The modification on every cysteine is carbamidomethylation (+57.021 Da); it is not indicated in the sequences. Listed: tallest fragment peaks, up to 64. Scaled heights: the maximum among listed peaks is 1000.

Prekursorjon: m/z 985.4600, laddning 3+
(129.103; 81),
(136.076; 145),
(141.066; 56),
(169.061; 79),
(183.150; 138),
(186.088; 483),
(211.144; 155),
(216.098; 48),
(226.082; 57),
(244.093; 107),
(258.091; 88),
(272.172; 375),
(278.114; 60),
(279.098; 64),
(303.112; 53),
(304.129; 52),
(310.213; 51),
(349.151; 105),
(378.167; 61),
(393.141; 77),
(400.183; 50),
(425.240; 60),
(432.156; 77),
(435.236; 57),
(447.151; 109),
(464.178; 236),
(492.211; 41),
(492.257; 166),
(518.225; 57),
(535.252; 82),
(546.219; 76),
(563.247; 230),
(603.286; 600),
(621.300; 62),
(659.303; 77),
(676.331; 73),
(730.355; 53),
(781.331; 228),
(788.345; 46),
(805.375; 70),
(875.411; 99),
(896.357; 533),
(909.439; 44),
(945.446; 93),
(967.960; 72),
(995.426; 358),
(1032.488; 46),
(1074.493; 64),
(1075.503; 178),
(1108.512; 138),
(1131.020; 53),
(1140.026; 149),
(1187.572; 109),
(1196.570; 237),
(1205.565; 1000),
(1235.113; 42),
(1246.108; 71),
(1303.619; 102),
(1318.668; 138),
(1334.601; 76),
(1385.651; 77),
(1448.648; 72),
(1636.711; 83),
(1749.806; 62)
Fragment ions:
896.36,y7
186.09,b2
272.17,y2
995.43,y8
1196.57,y21 2+
464.18,b4
563.25,b5
781.33,y6
1075.50,y19 2+
492.26,y4
211.14,int PL
1140.03,y20 2+
136.08,Imm-Y
1318.67,b12
1108.51,y9
183.15,int PL-CO
447.15,b4-NH3
1187.57,b11-H2O
244.09,int NE
349.15,b3
1303.62,y23 2+
875.41,b16 2+
1636.71,y14
535.25,a5
169.06,b2-NH3
659.30,b6-NH3
393.14,int NYD
432.16,int GMNE
546.22,b5-NH3
1334.60,y11
676.33,b6
1448.65,y12
967.96,y17 2+
1246.11,y22 2+
805.38,b7
279.10,int YD
1749.81,b16
621.30,y5
378.17,int YDV
278.11,int NY
425.24,int PLVD
226.08,int NE-H2O
435.24,y3
303.11,int GMN
1131.02,y20-H2O 2+
310.21,int PLV
216.10,int SQ
788.35,b7-NH3
492.21,int NYDV
Proposed peptides:
* ANYDVLESQKGIGMNEPLVDCEGYPR (0.99)
Mods: only the fixed ones | Theoretical neutral mass: 2953.3586 Da | Error: -0.1 ppm | Explained intensity: 72% | Bond coverage: 19 of 25 | Protein: 26S proteasome non-ATPase regulatory subunit 9 (PSMD9, O00233) | Position in protein: 39-64 | Organism: Homo sapiens | Measured neutral mass: 2953.358 Da

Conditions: In terms of species, the sample is from Homo sapiens. The proteins underwent trypsin digestion. The peptide ions were fragmented by HCD.